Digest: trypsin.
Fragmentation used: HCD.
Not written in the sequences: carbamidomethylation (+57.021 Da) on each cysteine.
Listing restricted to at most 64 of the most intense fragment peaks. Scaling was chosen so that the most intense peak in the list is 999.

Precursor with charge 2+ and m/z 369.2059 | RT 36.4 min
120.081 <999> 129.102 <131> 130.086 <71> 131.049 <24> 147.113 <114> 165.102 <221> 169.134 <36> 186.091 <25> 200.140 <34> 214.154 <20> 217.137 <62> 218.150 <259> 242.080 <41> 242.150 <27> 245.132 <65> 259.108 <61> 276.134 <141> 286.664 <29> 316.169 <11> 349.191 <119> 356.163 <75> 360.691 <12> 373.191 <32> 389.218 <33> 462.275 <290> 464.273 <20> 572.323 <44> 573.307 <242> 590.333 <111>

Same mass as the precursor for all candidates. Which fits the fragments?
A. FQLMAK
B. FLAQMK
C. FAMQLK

A, namely FQLMAK. Matched b and y ions: 7 for A, 2 for B and 2 for C.

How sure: almost certain, 99%
Peak annotations: 120.081 F immonium | 462.275 y4 | 218.150 y2 | 573.307 y5-NH3 | 276.134 b2 | 129.102 y1-H2O | 349.191 y3 | 147.113 y1 | 590.333 y5 | 130.086 y1-NH3 | 245.132 internal LM | 217.137 internal LM-CO | 259.108 b2-NH3 | 200.140 y2-H2O | 389.218 b3 | 373.191 internal QLM | 242.150 internal QL | 214.154 internal QL-CO | 360.691 precursor-NH3++ | 316.169 internal LMA